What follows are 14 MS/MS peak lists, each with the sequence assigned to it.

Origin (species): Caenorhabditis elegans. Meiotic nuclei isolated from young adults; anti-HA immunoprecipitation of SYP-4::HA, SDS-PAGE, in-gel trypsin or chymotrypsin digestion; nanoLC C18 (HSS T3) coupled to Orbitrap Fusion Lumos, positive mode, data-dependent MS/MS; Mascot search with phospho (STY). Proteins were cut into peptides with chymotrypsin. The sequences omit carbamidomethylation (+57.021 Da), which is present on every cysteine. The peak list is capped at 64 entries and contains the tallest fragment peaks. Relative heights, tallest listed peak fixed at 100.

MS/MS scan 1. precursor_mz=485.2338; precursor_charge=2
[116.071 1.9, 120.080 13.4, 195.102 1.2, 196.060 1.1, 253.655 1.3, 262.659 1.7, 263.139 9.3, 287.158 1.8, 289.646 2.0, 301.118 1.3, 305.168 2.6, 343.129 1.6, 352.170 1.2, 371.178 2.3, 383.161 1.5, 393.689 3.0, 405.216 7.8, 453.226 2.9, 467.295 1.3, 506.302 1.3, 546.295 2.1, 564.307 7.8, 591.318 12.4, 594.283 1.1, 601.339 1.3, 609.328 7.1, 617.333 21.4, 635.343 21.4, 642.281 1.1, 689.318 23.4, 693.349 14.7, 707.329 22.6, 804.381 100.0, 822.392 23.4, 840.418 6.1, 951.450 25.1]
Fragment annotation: 263.14 = y2 +PF | 642.28 = y5 +LID(ca) | 840.42 = y7 +VV | 707.33 = b6 | 804.38 = b7 +P | 689.32 = b6-H2O | 120.08 = immonium F
Proposed sequence: EVVLIDPF with a calcium ion in place of two protons (+37.947 Da) (unlocalised)
Probability: 0.90
Not ruled out: none found

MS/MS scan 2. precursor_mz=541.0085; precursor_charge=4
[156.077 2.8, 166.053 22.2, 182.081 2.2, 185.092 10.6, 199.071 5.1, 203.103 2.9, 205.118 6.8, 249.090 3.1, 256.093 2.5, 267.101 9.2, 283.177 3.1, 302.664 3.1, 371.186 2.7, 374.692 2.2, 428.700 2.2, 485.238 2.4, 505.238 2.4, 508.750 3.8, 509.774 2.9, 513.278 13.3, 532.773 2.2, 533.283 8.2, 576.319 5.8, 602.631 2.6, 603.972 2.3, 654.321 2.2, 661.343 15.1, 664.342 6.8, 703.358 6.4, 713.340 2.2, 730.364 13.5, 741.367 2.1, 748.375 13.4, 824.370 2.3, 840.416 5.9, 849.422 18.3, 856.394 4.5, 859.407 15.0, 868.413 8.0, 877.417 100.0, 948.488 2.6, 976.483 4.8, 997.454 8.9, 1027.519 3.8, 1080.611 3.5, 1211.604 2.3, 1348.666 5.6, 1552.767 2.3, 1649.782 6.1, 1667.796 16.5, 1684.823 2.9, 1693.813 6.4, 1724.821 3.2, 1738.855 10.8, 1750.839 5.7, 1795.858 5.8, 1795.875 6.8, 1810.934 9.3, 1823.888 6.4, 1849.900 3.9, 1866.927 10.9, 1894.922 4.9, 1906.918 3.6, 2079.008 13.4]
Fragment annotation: 166.05 = y1 +M(ox) | 267.10 = y2 +T | 513.28 = b5 | 868.41 = b8 +SMH | 997.45 = b9 +E | 1552.77 = b14 | 1667.80 = b15 +D | 1823.89 = b17 +VG | 1894.92 = b18 +A | 203.10 = y2-CH4SO | 249.09 = y2-H2O | 713.34 = b7-H2O | 1649.78 = b15-H2O | 840.42 = a8 | 1866.93 = a18
Proposed sequence: AGRIDSMHEVRGKDDVGATM(ox)
Probability: 0.90
Not ruled out: none found
Modified residues: oxidation on M20 | Theoretical neutral mass: 2160.0052 Da

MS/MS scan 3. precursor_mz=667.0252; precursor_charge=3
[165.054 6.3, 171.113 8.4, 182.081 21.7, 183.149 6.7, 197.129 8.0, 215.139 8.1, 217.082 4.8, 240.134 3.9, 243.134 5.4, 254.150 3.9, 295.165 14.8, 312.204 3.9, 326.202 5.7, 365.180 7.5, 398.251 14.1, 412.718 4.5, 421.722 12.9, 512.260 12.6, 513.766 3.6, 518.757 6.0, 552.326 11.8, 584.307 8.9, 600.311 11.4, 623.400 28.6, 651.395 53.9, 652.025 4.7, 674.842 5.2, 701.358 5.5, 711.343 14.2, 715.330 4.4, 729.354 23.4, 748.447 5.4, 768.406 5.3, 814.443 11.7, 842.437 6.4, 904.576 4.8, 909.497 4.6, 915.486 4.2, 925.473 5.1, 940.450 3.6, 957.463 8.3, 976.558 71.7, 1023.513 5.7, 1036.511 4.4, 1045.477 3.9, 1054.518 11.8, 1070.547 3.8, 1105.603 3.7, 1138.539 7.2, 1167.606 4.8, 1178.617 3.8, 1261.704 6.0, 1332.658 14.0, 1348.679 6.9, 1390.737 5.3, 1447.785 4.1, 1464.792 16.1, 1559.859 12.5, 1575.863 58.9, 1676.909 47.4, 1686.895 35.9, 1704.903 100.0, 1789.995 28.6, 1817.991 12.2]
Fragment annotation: 182.08 = y1 +Y | 295.17 = y2 +I | 1023.51 = y8 | 512.26 = y8++ | 1138.54 = y9 +D | 1348.68 = y11 +PL | 674.84 = y11++ | 171.11 = b2 +AV | 398.25 = b4 +AR | 552.33 = b6 +PG | 651.40 = b7 +V | 326.20 = b7++ | 748.45 = b8 +P | 976.56 = b10 +LD | 1105.60 = b11 +E | 1261.70 = b12 +R | 1390.74 = b13 +E | 1575.86 = b15 +GK | 1704.90 = b16 +E | 1817.99 = b17 +I | 909.50 = b17++ | 1686.90 = b16-H2O | 623.40 = a7 | 1676.91 = a16 | 1790.00 = a17 | 197.13 = int VP | 215.14 = int EI-CO | 243.13 = int EI | 254.15 = int PGV
Proposed sequence: AVARPGVPLDEREGKEIY
Probability: 0.99
Not ruled out: none found
Modified residues: none | Theoretical neutral mass: 1998.0534 Da

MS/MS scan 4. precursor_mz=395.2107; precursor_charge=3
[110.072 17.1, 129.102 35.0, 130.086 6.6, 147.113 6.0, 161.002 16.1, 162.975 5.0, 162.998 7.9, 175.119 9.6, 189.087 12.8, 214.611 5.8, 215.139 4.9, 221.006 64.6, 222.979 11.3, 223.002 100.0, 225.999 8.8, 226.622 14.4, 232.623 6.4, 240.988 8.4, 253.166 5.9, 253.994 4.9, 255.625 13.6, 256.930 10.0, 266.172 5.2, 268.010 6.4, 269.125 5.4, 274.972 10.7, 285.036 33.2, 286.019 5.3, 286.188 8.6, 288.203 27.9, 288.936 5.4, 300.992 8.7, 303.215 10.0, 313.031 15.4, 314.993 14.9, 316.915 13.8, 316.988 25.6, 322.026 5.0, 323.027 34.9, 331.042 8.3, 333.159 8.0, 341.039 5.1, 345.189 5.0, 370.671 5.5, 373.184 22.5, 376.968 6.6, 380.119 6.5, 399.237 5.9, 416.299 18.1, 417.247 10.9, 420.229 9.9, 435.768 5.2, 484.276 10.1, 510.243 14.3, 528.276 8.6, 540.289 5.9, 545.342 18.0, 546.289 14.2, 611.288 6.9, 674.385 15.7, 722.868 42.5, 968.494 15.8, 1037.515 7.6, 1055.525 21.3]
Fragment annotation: 147.11 = y1 +K | 303.22 = y2 +R | 416.30 = y3 +I | 545.34 = y4 +E | 674.39 = y5 +E | 484.28 = y7++ +RH | 373.18 = b3 +SER | 510.24 = b4 +H | 255.63 = b4++ | 1037.52 = b8 | 129.10 = y1-H2O | 130.09 = y1-NH3 | 286.19 = y2-NH3 | 540.29 = y8-NH3++ | 189.09 = a2 | 345.19 = a3 | 399.24 = int EIR | 528.28 = int EEIR | 110.07 = immonium H
Proposed sequence: SERHEEIRK
Probability: 0.99
Not ruled out: none found
Modified residues: none | Theoretical neutral mass: 1182.6105 Da

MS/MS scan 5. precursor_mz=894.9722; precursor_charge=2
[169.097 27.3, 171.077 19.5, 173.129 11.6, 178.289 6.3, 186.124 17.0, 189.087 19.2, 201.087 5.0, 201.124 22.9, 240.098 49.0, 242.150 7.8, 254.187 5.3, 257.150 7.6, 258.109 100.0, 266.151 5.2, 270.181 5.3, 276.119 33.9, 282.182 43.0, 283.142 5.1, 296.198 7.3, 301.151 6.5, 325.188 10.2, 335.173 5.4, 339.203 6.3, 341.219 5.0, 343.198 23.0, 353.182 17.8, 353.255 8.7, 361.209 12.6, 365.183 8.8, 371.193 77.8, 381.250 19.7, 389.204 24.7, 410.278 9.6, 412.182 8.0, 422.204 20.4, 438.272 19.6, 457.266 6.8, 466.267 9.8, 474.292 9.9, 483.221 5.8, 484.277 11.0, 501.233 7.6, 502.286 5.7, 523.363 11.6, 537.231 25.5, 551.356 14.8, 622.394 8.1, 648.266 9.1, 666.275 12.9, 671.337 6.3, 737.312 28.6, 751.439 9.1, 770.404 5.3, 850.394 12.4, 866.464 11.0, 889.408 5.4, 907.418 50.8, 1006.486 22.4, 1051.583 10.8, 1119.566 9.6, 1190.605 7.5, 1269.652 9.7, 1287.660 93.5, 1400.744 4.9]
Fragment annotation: 365.18 = y2 +KW(diox) | 422.20 = y3 +G | 537.23 = y4 +D | 666.28 = y5 +E | 737.31 = y6 +A | 850.39 = y7 +L | 907.42 = y8 +G | 1006.49 = y9 +V | 1119.57 = y10 +I | 1190.61 = y11 +A | 1287.66 = y12 +P | 1400.74 = y13 +L | 189.09 = b2 +ST | 276.12 = b3 +S | 389.20 = b4 +L | 502.29 = b5 +L | 648.27 = y5-H2O | 889.41 = y8-H2O | 1269.65 = y12-H2O | 171.08 = b2-H2O | 258.11 = b3-H2O | 371.19 = b4-H2O | 484.28 = b5-H2O | 361.21 = a4 | 474.29 = a5 | 169.10 = int PA | 173.13 = int SL-CO | 186.12 = int GK | 201.09 = int AE | 201.12 = int SL | 242.15 = int GLA | 270.18 = int IVG | 282.18 = int LPA | 301.15 = int DGK | 341.22 = int AIVG | 381.25 = int PAIV | 438.27 = int PAIVG | 551.36 = int PAIVGL
Proposed sequence: STSLLPAIVGLAEDGKW(diox)
Probability: 0.90
Not ruled out: none found
Modified residues: dioxidation on W17 | Theoretical neutral mass: 1787.9305 Da

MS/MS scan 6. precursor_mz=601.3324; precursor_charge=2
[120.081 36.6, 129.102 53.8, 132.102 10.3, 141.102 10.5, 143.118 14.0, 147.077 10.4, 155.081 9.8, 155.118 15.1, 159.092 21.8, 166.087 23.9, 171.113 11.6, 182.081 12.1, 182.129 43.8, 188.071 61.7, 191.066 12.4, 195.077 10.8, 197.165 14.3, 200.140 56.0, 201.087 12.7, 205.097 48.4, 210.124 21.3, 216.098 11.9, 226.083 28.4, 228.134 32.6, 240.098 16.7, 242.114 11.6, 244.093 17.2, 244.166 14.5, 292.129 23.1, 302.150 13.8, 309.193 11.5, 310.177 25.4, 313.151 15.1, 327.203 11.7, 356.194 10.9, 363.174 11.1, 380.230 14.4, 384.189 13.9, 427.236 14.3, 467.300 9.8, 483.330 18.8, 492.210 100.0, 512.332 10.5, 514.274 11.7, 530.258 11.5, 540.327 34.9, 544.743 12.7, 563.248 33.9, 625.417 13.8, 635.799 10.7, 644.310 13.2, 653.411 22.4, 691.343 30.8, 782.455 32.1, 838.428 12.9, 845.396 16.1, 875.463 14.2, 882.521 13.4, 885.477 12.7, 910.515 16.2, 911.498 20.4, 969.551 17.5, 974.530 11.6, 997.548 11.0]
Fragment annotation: 191.07 = y2 +GD | 492.21 = y5 +PGF | 563.25 = y6 +A | 691.34 = y7 +K | 875.46 = y9 +AI | 974.53 = y10 +V | 228.13 = b2 +QV | 327.20 = b3 +V | 210.12 = b2-H2O | 309.19 = b3-H2O | 310.18 = b3-NH3 | 380.23 = b4-H2O | 200.14 = a2 | 302.15 = int PGF | 120.08 = immonium F
Proposed sequence: QVVAIKAPGFGD
Probability: 0.99
Not ruled out: none found
Modified residues: none | Theoretical neutral mass: 1200.6503 Da

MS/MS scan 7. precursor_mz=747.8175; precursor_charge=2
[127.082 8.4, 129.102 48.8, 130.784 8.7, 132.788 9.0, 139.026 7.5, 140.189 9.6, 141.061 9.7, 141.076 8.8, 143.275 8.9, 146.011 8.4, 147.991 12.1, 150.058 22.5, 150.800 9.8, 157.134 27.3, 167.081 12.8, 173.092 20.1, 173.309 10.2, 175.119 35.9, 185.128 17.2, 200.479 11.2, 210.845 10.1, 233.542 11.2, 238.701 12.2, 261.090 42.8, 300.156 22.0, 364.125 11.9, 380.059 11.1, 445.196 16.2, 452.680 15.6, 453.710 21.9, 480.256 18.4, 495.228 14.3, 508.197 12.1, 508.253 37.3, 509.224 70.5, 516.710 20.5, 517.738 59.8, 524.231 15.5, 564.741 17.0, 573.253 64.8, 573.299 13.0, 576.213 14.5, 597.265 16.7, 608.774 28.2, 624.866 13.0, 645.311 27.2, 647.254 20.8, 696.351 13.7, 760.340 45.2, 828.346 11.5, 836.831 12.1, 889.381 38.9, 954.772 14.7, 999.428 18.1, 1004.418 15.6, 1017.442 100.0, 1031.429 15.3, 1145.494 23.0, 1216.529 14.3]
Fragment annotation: 150.06 = y1 +M | 185.13 = b2 +LA | 300.16 = b3 +D | 508.25 = b5 +AH | 645.31 = b6 +H | 760.34 = b7 +D | 889.38 = b8 +E | 445.20 = b8++ | 1017.44 = b9 +Q | 509.22 = b9++ | 1145.49 = b10 +Q | 573.25 = b10++ | 1216.53 = b11 +A | 608.77 = b11++ | 261.09 = y2-H2O | 647.25 = y11-NH3++ | 999.43 = b9-H2O | 564.74 = b10-NH3++ | 157.13 = a2 | 480.26 = a5
Proposed sequence: LADAHHDEQQAEM
Probability: 0.99
Not ruled out: none found
Modified residues: none | Theoretical neutral mass: 1493.6205 Da

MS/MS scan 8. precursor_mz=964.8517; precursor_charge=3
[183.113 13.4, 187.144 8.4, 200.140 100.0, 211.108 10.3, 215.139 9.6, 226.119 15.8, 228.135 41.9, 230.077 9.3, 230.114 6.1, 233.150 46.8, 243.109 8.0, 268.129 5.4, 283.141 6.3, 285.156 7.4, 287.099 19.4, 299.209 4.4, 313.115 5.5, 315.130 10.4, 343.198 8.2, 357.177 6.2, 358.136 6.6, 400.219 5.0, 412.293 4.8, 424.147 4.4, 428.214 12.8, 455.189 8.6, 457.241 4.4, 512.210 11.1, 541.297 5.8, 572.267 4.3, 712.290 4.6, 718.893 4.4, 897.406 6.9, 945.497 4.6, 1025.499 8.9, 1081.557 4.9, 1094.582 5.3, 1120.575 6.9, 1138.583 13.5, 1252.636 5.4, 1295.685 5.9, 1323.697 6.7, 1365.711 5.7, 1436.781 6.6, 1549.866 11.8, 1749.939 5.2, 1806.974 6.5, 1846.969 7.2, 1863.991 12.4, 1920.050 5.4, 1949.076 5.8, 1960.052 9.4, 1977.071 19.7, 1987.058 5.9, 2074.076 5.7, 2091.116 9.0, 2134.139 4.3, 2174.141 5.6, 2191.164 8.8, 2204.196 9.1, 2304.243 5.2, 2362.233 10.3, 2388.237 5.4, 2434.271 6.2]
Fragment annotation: 233.15 = y2 +TL | 228.14 = b2 +NI | 285.16 = b3 +G | 1252.64 = b11 | 1365.71 = b12 +I | 1977.07 = b18 | 2091.12 = b19 +N | 2204.20 = b20 +L | 215.14 = y2-H2O | 343.20 = y4-H2O | 457.24 = y5-H2O | 572.27 = y6-H2O | 1295.69 = y24-H2O++ | 211.11 = b2-NH3 | 268.13 = b3-NH3 | 1960.05 = b18-NH3 | 2074.08 = b19-NH3 | 200.14 = a2 | 1949.08 = a18 | 226.12 = int PQ | 230.08 = int ND | 230.11 = int GAT | 243.11 = int QN | 283.14 = int GPQ | 287.10 = int DNG | 299.21 = int KIG | 315.13 = int AEN | 357.18 = int ENL | 358.14 = int QND | 412.29 = int IGKI | 428.21 = int IAEN | 455.19 = int PQND | 712.29 = int PQNDQE
Proposed sequence: NIGPQNDQEKKIGKIIAENLVDNGATL
Probability: 0.90
Not ruled out: none found
Modified residues: none | Theoretical neutral mass: 2891.5352 Da

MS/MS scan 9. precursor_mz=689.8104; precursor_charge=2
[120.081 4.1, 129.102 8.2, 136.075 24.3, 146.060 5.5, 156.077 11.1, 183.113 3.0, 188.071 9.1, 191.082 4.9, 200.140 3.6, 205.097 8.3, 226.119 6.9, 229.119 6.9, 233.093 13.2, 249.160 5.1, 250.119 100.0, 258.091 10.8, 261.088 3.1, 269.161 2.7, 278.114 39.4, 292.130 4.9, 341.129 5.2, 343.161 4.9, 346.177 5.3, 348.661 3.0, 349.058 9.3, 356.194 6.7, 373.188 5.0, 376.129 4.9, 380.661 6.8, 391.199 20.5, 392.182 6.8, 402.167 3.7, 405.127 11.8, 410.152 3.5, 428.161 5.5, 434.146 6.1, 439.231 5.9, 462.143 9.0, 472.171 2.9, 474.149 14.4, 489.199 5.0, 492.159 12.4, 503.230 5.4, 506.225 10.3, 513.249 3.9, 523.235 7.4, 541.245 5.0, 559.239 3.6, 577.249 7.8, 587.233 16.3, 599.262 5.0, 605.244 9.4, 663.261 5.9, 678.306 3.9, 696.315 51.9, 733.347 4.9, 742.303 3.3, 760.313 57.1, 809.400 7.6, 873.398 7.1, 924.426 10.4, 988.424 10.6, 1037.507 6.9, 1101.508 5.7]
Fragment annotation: 156.08 = y1 +H | 269.16 = y2 +I | 356.19 = y3 +S | 503.23 = y4 +M(ox) | 663.26 = y5 +C | 760.31 = y6 +P | 380.66 = y6++ | 873.40 = y7 +I | 988.42 = y8 +D | 1101.51 = y9 +I | 278.11 = b2 +NY | 391.20 = b3 +I | 506.23 = b4 +D | 439.23 = y4-CH4SO | 599.26 = y5-CH4SO | 696.32 = y6-CH4SO | 742.30 = y6-H2O | 348.66 = y6-CH4SO++ | 809.40 = y7-CH4SO | 924.43 = y8-CH4SO | 1037.51 = y9-CH4SO | 261.09 = b2-NH3 | 373.19 = b3-H2O | 489.20 = b4-NH3 | 250.12 = a2 | 229.12 = int ID | 258.09 = int PC | 392.18 = int YID | 405.13 = int PCM(ox) | 492.16 = int PCM(ox)S | 605.24 = int PCM(ox)SI | 136.08 = immonium Y
Proposed sequence: NYIDIPCM(ox)SIH
Probability: 0.99
Not ruled out: none found
Modified residues: oxidation on M8 | Theoretical neutral mass: 1377.6057 Da

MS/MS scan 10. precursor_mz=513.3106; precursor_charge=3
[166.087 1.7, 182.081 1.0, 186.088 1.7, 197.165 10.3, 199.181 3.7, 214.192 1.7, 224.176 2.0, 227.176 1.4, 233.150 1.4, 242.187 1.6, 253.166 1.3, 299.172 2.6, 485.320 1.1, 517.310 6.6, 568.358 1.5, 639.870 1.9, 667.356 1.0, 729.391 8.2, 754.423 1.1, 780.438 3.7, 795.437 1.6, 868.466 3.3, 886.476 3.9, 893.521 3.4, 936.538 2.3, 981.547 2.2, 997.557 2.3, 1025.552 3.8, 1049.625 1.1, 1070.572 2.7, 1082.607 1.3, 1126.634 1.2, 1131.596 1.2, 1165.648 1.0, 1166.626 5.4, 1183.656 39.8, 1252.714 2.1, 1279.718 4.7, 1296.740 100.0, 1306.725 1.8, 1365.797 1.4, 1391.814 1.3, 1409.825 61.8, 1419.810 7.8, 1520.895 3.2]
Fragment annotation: 233.15 = y2 +TL | 517.31 = y4 +RQ | 729.39 = y6 +PD | 1126.63 = y9 +QIR | 1183.66 = y10 +G | 1296.74 = y11 +I | 1409.83 = y12 +I | 242.19 = b2 +KI | 868.47 = y7-NH3 | 981.55 = y8-NH3 | 1165.65 = y10-H2O | 1166.63 = y10-NH3 | 1279.72 = y11-NH3 | 639.87 = y11-H2O++ | 1391.81 = y12-H2O | 224.18 = b2-H2O | 214.19 = a2 | 186.09 = int GQ | 199.18 = int II-CO | 227.18 = int II | 299.17 = int IGQ
Proposed sequence: KIIGQIRPDRQTL
Probability: 0.99
Not ruled out: none found
Modified residues: none | Theoretical neutral mass: 1536.9100 Da

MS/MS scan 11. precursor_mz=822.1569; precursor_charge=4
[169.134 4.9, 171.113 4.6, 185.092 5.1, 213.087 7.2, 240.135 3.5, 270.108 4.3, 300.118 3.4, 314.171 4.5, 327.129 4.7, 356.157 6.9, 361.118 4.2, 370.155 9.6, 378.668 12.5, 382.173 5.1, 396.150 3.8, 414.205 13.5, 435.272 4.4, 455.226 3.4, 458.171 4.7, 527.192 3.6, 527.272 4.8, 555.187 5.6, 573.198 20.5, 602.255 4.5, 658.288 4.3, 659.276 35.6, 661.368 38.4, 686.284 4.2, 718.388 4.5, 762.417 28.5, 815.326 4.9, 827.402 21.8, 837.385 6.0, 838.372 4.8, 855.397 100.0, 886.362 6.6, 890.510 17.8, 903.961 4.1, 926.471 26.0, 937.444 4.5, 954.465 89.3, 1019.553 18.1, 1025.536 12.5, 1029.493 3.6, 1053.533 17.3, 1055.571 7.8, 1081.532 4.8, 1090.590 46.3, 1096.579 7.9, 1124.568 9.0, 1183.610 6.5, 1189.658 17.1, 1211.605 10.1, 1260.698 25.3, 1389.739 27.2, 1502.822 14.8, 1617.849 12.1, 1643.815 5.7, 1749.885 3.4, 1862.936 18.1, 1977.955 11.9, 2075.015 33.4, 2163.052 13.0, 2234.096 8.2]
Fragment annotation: 435.27 = y3 +RIF | 661.37 = y5 +PE | 762.42 = y6 +T | 890.51 = y7 +K | 1019.55 = y8 +E | 1090.59 = y9 +A | 1189.66 = y10 +V | 1260.70 = y11 +A | 1389.74 = y12 +E | 1502.82 = y13 +I | 1617.85 = y14 +D | 1862.94 = y17 +GGM | 1977.96 = y18 +D | 2075.02 = y19 +P | 1081.53 = y20++ +S | 602.26 = b5 | 659.28 = b6 +G | 378.67 = b7++ +P | 855.40 = b8 +V | 954.47 = b9 +V | 1053.53 = b10 +V | 527.27 = b10++ | 1124.57 = b11 +A | 1211.61 = b12 +S | 1029.49 = y19-NH3++ | 370.16 = b7-NH3++ | 837.39 = b8-H2O | 838.37 = b8-NH3 | 937.44 = b9-NH3 | 827.40 = a8 | 926.47 = a9 | 1025.54 = a10 | 1096.58 = a11 | 1183.61 = a12 | 171.11 = int VA | 185.09 = int SP | 213.09 = int PD | 270.11 = int PDG | 300.12 = int SPD | 314.17 = int IEA | 327.13 = int PDGG | 356.16 = int SNGP | 361.12 = int DGGM | 458.17 = int PDGGM | 573.20 = int PDGGMD
Proposed sequence: DRESNGPVVVASPDGGMDIEAVAEKTPERIF
Probability: 0.98
Not ruled out: none found
Modified residues: none | Theoretical neutral mass: 3284.5983 Da

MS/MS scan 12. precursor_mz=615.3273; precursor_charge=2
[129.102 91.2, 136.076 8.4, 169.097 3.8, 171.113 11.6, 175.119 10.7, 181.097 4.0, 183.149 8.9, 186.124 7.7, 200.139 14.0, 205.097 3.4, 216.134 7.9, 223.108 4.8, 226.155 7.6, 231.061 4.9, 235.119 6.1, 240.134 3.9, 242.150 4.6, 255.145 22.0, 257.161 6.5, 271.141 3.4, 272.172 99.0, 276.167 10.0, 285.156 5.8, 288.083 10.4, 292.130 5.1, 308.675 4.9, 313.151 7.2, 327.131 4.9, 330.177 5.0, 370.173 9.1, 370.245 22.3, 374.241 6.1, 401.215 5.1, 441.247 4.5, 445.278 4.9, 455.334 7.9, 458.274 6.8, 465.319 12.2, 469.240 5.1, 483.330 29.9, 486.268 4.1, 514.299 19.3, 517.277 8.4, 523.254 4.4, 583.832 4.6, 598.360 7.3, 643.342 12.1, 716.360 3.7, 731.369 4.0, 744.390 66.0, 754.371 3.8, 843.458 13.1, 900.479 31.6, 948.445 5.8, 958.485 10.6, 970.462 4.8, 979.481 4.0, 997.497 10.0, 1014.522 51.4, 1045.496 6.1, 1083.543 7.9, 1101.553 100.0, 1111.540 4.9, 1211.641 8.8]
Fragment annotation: 175.12 = y1 +R | 272.17 = y2 +P | 401.22 = y3 +E | 514.30 = y4 +I | 643.34 = y5 +E | 744.39 = y6 +T | 843.46 = y7 +V | 900.48 = y8 +G | 1014.52 = y9 +N | 1101.55 = y10 +S | 216.13 = b2 +KS | 330.18 = b3 +N | 486.27 = b5 +GV | 716.36 = b7 +TE | 958.49 = b9 +IE | 255.15 = y2-NH3 | 997.50 = y9-NH3 | 1083.54 = y10-H2O | 313.15 = b3-NH3 | 370.17 = b4-NH3 | 469.24 = b5-NH3 | 285.16 = b6-H2O++ | 458.27 = a5 | 271.14 = int NGV
Proposed sequence: KSNGVTEIEPR
Probability: 0.99
Not ruled out: none found
Modified residues: none | Theoretical neutral mass: 1228.6412 Da

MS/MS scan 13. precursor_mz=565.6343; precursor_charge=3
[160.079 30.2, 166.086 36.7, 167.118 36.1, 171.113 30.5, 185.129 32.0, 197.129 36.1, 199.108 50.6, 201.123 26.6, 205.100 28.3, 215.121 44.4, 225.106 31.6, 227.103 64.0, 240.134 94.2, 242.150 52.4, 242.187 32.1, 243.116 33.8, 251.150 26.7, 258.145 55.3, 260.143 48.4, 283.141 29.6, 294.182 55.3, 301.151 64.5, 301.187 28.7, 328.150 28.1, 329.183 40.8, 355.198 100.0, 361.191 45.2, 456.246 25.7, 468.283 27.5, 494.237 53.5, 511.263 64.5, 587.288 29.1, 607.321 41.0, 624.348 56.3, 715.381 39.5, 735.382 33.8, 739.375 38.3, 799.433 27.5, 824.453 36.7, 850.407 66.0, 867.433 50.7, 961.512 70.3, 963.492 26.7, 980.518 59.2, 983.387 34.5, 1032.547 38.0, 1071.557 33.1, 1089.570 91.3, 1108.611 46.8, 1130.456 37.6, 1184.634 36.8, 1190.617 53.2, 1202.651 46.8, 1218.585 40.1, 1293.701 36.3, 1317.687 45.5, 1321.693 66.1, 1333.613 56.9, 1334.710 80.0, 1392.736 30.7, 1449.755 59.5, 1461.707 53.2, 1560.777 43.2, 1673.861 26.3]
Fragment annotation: 511.26 = y5 | 624.35 = y6 +L | 739.38 = y7 +D | 867.43 = y8 +Q | 980.52 = y9 +I | 1108.61 = y10 +K | 1334.71 = y12 +PE | 260.14 = b2 +KM | 361.19 = b3 +T | 587.29 = b5 +PE | 715.38 = b6 +K | 1071.56 = b9 +IQD | 1184.63 = b10 +L | 1321.69 = b11 +H | 1392.74 = b12 +A | 1449.76 = b13 +G | 494.24 = y5-NH3 | 607.32 = y6-NH3 | 850.41 = y8-NH3 | 963.49 = y9-NH3 | 1317.69 = y12-NH3 | 243.12 = b2-NH3 | 1293.70 = a11 | 242.15 = int AGL | 328.15 = int TPE | 355.20 = int PEK | 456.25 = int TPEK | 468.28 = int PEKI
Proposed sequence: KMTPEKIQDLHAGLN
Probability: 0.99
Not ruled out: none found
Modified residues: none | Theoretical neutral mass: 1693.8821 Da

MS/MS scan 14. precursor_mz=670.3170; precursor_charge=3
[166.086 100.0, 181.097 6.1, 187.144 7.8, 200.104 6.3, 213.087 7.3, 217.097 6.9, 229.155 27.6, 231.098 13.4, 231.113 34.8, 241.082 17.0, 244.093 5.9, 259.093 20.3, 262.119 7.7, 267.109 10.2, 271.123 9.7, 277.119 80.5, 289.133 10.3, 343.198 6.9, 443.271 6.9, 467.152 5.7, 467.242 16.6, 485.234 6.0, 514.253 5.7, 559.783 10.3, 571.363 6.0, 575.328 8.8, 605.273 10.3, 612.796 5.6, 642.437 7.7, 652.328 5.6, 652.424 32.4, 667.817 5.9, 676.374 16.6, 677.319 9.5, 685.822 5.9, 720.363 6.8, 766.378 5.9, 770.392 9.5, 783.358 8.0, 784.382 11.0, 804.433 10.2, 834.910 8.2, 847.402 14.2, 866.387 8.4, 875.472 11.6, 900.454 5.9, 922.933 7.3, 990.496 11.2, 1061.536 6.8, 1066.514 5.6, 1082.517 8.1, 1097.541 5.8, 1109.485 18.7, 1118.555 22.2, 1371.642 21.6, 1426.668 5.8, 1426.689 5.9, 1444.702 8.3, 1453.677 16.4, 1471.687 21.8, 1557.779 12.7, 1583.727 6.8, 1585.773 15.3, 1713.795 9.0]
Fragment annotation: 166.09 = y1 +F | 766.38 = y12++ | 289.13 = b2 +KC | 605.27 = b5 +STQ | 847.40 = b7 +LE | 685.82 = b11++ | 1471.69 = b12 +T | 1713.80 = b14 +IE | 277.12 = y2-H2O | 271.12 = b2-H2O | 612.80 = b10-NH3++ | 677.32 = b11-NH3++ | 1453.68 = b12-H2O | 784.38 = b13-NH3++ | 343.20 = int TQL
Proposed sequence: KCSTQLEKHEETIEEF with an M+1 precursor
Probability: 0.99
Not ruled out: none found
Modified residues: only the fixed ones | Theoretical neutral mass: 2006.9255 Da